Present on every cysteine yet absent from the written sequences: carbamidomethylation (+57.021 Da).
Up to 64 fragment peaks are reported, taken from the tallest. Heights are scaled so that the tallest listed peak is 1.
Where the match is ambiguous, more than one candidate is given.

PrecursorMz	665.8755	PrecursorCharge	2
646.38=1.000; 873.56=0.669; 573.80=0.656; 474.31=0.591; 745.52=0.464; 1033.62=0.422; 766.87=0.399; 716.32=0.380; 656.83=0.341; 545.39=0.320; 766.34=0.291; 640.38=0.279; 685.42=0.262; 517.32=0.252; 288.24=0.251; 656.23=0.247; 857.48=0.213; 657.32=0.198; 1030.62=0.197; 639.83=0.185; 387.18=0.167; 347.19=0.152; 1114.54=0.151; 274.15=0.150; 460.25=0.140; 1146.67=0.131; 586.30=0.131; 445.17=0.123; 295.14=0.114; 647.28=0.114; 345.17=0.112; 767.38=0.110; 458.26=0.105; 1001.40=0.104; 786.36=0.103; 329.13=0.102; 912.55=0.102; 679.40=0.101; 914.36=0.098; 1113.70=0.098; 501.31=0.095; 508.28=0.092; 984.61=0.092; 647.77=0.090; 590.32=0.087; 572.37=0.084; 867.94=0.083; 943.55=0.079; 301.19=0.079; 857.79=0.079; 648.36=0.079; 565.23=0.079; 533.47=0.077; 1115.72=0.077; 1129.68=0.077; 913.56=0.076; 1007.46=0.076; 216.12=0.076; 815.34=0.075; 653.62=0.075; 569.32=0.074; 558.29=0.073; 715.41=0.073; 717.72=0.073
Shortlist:
- LALCQVTASVLR (prob. 0.99)
Molecular formula: C57H103N17O17S; Precursor error: -5.6 ppm; Intensity explained: 54%; Bonds covered: 9 of 11; Order not shown by the fragments: L1-A2, L11-R12
Assigned peaks: y2 288.24, y3 387.18, b4 458.26, y4 474.31, y9++ 517.32, y5 545.39, a5 558.29, b5-NH3 569.32, y10++ 573.80, b5 586.30, y6 646.38, y6 13C 647.28, precursor-H2O++ 656.83, b6 685.42, y7 745.52, b7 786.36, b8 857.48, y8 873.56, y9 1033.62, y10-NH3 1129.68, y10 1146.67

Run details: Organism: Prymnesium parvum. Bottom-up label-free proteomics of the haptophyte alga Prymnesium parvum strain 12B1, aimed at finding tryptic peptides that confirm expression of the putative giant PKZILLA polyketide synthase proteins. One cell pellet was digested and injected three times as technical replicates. Sample conditions: strain: 12B1; material: lyophilized cell pellet; extract: tryptic peptides (urea/SDS lysate). The protease used was trypsin. Recorded with CID fragmentation (instrument: Orbitrap Fusion). Low-resolution MS/MS; allow 0.5 m/z on fragment masses.